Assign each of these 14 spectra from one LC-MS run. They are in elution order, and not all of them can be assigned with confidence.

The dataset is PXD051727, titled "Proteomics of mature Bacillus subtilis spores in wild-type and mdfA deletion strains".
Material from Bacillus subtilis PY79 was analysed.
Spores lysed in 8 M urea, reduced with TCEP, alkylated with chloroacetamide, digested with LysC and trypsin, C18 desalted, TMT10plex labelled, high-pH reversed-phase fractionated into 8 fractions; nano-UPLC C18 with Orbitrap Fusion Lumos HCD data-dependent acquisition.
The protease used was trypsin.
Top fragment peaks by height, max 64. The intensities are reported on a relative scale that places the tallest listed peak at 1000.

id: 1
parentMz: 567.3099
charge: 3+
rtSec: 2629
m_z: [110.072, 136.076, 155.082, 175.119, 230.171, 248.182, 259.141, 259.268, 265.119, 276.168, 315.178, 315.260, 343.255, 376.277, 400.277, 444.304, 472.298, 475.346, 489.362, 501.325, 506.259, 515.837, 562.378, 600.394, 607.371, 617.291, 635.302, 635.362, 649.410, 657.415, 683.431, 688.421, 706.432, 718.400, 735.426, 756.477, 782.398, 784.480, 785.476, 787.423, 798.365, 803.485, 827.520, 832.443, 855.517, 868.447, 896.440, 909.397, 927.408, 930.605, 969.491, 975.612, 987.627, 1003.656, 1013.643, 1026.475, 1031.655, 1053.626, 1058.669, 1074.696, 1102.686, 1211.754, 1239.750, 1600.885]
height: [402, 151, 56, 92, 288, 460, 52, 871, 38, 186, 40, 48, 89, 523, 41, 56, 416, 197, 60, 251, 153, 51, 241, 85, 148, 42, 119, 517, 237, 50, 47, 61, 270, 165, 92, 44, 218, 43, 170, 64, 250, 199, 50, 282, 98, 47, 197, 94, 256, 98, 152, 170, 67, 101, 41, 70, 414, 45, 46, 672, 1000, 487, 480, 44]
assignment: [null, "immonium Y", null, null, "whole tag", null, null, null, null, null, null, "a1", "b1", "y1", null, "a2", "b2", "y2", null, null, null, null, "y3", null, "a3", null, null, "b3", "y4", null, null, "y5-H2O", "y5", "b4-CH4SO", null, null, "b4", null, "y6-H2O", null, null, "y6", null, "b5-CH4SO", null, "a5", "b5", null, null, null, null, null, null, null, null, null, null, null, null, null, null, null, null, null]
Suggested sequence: [TMT6plex]-LEYM[Oxidation]NPGSSVK[TMT6plex] selected as M+1 (confident)
Protein: Cysteine synthase (cysK, P37887)

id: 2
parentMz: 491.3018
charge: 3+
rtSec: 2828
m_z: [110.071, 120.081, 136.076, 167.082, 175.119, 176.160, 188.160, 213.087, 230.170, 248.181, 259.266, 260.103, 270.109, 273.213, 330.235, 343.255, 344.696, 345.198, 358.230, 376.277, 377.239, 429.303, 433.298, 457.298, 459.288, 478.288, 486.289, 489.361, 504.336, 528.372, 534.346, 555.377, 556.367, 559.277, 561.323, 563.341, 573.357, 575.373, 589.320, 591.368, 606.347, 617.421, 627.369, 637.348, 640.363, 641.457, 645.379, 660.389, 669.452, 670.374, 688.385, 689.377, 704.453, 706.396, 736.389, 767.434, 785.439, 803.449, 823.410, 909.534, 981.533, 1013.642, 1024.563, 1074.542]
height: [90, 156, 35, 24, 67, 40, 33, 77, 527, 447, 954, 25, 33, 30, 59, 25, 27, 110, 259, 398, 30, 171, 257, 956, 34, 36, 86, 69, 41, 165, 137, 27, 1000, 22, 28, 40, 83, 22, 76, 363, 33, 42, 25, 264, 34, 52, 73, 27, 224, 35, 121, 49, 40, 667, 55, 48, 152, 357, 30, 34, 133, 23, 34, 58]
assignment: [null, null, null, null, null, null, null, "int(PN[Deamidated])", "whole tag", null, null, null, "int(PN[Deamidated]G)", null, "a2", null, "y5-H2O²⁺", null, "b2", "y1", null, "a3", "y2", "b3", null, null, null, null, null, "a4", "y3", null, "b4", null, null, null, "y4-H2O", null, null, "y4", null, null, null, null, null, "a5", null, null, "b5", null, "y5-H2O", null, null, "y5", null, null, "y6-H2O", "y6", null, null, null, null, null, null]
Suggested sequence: [TMT6plex]-GAVVLPN[Deamidated]GTGK[TMT6plex] (probable)
Protein: Large ribosomal subunit protein uL1 (rplA, Q06797)

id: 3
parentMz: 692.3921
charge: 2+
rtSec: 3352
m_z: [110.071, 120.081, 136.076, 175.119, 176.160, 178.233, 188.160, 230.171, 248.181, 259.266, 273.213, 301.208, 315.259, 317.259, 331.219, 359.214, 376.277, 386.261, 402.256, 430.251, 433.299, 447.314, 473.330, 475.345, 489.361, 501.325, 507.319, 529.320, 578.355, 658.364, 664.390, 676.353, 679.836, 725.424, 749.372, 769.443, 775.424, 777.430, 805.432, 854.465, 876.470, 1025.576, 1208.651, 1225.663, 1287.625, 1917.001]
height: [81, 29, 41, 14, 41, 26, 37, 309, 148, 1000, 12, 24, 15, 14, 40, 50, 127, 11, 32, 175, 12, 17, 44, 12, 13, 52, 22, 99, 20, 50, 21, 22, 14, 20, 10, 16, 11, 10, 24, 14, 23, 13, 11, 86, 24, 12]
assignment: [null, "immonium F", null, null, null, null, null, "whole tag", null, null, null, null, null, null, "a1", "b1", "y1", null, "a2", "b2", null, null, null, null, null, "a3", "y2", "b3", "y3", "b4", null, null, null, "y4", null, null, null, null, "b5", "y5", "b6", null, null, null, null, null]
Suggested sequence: [TMT6plex]-EAVEFAMK[TMT6plex] selected as M+1 (confident)
Protein: Aspartyl/glutamyl-tRNA(Asn/Gln) amidotransferase subunit B (gatB, O30509)

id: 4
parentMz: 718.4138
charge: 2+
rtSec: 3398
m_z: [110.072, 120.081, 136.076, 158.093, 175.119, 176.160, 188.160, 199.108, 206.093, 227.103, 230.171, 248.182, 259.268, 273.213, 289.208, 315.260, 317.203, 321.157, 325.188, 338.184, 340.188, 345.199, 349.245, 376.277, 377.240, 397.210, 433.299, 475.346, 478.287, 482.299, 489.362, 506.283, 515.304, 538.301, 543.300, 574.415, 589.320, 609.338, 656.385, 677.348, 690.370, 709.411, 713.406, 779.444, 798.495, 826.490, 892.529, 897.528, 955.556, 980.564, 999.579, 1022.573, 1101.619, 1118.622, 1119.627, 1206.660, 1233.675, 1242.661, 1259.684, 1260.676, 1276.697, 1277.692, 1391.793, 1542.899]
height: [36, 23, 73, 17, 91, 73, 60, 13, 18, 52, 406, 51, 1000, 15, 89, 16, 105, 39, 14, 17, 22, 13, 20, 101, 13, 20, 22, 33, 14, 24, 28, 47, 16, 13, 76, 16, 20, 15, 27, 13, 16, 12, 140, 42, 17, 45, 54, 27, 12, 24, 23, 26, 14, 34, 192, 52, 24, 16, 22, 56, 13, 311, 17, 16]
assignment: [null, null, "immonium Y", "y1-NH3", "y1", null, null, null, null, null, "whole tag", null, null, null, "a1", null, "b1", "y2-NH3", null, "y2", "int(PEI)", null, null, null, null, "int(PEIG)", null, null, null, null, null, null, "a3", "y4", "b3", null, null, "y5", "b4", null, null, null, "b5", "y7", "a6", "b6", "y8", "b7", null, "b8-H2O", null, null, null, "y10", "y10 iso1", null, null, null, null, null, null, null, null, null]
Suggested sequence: [TMT6plex]-SPEIGLATVYR selected as M+1 (confident)
Protein: Ferric uptake regulation protein (fur, P54574)

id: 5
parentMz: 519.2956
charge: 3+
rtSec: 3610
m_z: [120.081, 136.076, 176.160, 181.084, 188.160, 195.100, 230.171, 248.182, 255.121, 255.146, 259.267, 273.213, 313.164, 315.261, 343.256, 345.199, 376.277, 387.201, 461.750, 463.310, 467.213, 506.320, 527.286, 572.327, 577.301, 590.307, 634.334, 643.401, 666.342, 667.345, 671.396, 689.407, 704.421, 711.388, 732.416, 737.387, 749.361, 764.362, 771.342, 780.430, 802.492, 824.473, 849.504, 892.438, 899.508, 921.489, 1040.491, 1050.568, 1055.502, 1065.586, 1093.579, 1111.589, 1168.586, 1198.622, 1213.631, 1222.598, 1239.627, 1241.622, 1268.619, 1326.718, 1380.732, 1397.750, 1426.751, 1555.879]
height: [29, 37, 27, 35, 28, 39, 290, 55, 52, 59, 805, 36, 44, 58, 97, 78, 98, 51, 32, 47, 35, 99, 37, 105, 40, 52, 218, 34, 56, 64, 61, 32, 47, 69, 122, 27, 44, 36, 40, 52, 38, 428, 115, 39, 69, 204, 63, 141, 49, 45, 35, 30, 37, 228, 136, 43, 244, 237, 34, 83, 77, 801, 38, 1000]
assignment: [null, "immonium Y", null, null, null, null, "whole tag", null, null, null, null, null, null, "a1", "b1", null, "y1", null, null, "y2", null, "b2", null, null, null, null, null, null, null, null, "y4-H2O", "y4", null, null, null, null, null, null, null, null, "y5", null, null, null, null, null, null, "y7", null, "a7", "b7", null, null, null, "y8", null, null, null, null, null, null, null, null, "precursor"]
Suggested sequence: [TMT6plex]-LYPELPESK[TMT6plex] plus a sodium ion in place of a proton (+21.982 Da), site not determined (possible)

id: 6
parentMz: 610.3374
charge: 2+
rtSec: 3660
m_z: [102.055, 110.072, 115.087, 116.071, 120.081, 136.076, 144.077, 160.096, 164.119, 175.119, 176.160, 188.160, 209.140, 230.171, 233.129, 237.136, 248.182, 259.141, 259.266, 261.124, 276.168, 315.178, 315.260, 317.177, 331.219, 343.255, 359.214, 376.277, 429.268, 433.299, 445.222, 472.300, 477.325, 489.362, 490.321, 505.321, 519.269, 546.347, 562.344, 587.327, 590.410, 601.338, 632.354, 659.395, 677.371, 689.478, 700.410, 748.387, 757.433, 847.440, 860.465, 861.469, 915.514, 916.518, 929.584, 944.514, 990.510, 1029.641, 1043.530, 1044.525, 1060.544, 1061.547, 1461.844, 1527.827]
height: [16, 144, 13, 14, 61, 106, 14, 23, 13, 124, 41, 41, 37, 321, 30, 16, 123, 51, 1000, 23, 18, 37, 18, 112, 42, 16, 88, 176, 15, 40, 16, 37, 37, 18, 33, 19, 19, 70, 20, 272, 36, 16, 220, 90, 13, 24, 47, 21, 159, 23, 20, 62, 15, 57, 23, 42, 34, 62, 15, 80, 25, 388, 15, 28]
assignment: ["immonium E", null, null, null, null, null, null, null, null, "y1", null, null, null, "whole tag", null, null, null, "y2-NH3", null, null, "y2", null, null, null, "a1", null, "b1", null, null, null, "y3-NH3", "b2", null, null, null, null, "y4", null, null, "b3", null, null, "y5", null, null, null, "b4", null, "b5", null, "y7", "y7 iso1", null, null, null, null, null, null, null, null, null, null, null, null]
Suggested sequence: [TMT6plex]-ELDLGWTR selected as M+1 (confident)
Protein: Putative cysteine ligase BshC (bshC, P55342)

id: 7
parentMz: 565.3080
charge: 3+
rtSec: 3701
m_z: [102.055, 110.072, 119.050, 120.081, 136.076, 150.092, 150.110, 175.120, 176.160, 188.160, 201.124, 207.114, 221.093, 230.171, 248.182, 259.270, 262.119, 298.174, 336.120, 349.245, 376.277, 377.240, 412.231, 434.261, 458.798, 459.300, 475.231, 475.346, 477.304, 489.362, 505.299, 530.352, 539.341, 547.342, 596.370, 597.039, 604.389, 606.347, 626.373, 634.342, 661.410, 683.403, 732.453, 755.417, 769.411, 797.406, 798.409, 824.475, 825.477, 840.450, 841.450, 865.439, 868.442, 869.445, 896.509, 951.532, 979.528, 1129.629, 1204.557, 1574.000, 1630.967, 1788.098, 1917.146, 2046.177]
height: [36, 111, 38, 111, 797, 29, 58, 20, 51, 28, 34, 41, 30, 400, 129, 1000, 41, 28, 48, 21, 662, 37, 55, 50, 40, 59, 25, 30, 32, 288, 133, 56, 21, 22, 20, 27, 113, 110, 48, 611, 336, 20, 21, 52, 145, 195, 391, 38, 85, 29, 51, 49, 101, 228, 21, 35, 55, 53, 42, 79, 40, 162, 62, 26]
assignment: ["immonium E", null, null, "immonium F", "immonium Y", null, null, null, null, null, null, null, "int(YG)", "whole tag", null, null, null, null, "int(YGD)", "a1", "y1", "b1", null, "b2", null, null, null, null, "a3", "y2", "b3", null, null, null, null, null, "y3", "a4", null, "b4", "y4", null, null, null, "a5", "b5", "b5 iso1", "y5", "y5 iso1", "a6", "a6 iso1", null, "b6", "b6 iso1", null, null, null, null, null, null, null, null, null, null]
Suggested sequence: [TMT6plex]-FGAEYAYGDIK[TMT6plex] selected as M+2 (confident)
Protein: Thioredoxin reductase (trxB, P80880)

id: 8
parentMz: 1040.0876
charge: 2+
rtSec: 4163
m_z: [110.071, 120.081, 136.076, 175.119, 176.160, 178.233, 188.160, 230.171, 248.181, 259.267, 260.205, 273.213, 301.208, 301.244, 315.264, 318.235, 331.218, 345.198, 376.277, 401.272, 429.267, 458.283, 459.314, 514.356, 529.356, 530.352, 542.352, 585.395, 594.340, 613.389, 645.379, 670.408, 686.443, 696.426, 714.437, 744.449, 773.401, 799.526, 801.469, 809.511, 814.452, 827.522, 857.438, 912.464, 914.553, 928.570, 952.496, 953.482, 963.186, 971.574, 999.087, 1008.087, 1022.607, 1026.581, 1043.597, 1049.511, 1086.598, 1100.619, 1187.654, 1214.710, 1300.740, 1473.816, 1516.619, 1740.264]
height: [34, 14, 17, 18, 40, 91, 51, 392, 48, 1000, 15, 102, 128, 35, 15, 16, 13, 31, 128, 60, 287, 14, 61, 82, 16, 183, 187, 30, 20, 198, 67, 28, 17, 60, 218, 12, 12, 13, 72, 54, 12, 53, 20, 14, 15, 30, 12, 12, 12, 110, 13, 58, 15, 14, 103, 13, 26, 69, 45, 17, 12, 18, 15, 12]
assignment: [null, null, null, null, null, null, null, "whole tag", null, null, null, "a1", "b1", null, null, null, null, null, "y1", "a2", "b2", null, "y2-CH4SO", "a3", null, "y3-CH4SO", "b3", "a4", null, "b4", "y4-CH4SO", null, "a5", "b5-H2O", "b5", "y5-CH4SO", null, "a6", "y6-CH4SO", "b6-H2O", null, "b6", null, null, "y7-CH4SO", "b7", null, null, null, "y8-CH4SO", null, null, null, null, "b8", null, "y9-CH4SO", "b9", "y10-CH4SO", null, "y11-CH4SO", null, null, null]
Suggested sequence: [TMT6plex]-AQLATITDGIGVDAM[Oxidation]K[TMT6plex] selected as M+1 (confident)
Protein: Pyridoxine kinase (pdxK, P39610)

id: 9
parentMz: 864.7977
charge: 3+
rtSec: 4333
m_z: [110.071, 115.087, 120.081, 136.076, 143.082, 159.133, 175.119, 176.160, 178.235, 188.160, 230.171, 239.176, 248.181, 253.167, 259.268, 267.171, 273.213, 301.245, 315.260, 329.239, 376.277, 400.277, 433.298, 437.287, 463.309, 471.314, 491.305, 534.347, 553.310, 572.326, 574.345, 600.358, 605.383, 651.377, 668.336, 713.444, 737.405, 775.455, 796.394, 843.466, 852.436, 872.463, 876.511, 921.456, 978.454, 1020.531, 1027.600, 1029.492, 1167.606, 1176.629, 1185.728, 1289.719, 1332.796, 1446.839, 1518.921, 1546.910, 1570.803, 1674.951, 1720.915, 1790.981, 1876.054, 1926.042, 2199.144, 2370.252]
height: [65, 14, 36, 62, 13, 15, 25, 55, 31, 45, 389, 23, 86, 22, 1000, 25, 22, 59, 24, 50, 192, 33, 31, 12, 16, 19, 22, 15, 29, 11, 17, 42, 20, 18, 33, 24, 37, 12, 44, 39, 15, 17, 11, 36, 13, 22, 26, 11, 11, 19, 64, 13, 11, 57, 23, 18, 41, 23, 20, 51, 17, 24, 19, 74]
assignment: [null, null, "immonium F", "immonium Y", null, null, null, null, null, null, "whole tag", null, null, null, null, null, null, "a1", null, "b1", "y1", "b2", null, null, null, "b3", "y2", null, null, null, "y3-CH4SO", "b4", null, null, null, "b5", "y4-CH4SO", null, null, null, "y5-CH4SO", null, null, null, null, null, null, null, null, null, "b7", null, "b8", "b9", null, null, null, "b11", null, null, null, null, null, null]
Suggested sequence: [TMT6plex]-VAAELK[TMT6plex]DFNVEDYM[Oxidation]DK[TMT6plex] selected as M+2 (confident)
Protein: 3-oxoacyl-[acyl-carrier-protein] synthase 2 (fabF, O34340)

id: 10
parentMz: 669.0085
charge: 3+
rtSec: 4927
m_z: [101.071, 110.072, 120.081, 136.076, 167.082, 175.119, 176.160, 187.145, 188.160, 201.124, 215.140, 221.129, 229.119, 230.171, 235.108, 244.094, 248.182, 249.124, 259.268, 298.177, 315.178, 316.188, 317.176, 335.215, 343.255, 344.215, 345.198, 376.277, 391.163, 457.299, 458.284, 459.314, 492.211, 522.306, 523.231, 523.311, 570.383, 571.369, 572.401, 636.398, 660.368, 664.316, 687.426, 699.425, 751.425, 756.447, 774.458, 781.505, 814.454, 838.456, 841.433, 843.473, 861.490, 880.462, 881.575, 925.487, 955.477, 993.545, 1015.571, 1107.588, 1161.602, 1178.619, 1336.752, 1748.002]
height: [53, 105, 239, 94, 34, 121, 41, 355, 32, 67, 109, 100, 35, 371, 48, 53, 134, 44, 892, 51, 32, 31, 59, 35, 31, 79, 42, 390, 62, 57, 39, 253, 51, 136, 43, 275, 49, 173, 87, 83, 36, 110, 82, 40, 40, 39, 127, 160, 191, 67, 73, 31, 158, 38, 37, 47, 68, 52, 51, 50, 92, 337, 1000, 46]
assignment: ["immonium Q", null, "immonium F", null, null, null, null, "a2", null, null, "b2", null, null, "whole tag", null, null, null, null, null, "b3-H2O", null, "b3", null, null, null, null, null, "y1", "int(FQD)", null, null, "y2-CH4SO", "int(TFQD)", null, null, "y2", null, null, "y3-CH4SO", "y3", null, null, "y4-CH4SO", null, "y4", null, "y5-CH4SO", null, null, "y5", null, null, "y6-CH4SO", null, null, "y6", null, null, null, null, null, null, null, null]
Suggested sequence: TITFQDFNLSSDLM[Oxidation]K[TMT6plex] (confident)
Protein: DEAD-box ATP-dependent RNA helicase CshA (cshA, P96614)

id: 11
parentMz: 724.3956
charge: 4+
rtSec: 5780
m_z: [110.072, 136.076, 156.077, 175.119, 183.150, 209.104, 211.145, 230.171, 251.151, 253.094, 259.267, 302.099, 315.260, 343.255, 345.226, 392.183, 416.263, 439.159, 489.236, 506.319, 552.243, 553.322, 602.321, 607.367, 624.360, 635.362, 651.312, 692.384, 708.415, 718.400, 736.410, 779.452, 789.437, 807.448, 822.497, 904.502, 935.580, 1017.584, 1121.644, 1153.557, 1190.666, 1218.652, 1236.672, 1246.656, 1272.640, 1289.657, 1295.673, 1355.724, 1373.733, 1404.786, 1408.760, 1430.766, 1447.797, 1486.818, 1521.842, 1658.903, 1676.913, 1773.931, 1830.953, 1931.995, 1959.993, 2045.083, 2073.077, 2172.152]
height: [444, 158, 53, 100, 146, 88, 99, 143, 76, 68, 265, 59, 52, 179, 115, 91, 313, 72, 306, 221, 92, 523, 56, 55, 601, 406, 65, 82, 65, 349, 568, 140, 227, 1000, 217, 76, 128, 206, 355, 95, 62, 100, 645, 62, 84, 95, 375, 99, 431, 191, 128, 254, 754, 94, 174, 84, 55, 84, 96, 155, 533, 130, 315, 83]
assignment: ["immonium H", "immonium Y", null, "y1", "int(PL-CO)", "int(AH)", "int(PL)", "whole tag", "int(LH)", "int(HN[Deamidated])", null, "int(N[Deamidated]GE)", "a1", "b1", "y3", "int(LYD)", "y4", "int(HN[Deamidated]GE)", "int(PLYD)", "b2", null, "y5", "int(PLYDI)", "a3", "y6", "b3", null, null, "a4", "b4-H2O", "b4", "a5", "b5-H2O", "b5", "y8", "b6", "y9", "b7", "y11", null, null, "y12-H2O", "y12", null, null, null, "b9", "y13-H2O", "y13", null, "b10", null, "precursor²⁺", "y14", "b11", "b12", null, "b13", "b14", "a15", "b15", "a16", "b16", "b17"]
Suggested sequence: [TMT6plex]-LYETAPLYDILHN[Deamidated]GELVVAHAGIR (confident)
Protein: Bis(5'-nucleosyl)-tetraphosphatase PrpE [asymmetrical] (prpE, O31614)

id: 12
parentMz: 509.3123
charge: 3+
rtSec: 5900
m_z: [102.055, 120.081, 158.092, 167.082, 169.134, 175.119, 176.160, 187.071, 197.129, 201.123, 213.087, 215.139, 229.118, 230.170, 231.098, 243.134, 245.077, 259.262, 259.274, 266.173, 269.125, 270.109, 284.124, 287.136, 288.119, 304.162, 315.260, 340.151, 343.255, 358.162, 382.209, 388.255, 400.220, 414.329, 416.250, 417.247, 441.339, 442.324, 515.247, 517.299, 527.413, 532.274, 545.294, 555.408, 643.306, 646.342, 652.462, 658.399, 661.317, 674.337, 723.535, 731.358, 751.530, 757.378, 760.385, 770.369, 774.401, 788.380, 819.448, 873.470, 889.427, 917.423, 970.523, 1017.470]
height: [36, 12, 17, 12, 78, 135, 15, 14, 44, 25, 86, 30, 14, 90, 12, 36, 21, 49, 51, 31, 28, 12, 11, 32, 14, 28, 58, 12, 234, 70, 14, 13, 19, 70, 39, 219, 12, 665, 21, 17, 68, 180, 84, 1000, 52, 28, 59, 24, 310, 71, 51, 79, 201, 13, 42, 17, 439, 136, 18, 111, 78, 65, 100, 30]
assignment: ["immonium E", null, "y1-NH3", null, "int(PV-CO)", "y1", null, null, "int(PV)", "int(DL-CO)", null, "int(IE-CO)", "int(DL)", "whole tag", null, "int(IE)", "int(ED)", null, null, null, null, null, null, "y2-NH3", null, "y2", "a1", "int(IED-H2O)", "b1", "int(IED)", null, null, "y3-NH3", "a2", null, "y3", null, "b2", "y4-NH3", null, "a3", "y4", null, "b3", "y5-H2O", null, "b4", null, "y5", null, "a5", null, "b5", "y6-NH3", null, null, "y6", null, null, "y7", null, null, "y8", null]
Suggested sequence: [TMT6plex]-LVIPVIEDLER selected as M+1 (confident)
Protein: Uncharacterized serine protease YyxA (yyxA, P39668)

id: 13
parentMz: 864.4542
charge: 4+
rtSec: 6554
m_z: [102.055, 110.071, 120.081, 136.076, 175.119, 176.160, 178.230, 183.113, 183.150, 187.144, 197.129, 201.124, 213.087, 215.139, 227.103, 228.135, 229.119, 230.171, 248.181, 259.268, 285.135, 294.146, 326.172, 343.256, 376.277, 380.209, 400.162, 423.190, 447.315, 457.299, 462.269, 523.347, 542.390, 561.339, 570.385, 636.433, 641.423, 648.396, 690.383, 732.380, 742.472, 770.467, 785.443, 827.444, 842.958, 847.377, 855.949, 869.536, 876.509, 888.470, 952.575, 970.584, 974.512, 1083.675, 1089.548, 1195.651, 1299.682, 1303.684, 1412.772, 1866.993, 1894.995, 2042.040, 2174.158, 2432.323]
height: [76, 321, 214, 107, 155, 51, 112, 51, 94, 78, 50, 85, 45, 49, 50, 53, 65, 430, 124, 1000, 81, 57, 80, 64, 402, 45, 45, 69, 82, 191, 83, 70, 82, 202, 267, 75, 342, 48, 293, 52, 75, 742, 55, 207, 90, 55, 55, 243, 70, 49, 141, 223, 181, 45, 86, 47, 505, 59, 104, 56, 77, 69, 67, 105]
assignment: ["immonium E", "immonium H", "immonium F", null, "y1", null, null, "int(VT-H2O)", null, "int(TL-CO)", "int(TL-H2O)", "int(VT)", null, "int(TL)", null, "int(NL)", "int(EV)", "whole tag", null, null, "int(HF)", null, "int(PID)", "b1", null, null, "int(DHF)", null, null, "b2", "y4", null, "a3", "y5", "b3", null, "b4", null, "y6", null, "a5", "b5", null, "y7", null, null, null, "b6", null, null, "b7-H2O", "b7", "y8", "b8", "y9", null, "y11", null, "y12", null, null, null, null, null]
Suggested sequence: [TMT6plex]-LNLAEVTLTLDNDDHFLPIDFHEVSVTR selected as M+2 (probable) / [TMT6plex]-LNLAEVTLTLDN[Deamidated]DDHFLPIDFHEVSVTR selected as M+1 (unlikely)
Protein: Chromosome partition protein Smc (smc, P51834)

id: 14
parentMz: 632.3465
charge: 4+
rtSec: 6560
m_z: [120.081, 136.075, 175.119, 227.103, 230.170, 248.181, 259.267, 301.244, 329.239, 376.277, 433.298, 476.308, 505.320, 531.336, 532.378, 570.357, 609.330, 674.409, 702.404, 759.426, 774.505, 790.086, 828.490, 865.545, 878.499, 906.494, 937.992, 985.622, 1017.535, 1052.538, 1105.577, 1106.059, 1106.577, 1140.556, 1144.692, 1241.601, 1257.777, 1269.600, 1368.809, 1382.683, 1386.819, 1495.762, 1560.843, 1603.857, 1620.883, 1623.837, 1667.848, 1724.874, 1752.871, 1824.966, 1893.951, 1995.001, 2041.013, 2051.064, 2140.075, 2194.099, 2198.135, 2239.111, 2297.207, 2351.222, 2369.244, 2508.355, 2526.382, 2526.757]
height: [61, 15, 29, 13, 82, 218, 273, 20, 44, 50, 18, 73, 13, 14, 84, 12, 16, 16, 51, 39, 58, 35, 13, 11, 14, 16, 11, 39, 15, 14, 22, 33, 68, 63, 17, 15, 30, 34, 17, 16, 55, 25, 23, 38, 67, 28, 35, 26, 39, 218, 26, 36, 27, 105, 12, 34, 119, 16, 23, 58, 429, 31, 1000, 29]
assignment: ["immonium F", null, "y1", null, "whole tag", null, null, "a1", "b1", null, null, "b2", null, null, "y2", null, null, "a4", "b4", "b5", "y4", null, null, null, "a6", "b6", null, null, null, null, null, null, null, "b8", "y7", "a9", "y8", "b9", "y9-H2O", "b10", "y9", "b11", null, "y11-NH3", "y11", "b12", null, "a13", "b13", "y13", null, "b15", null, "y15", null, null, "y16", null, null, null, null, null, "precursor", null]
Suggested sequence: [TMT6plex]-VFPEGFPDELLQELEK[TMT6plex]R + a sodium ion in place of a proton (+21.982 Da) (site open) (probable)
Protein: Phosphopentomutase (drm, P46353)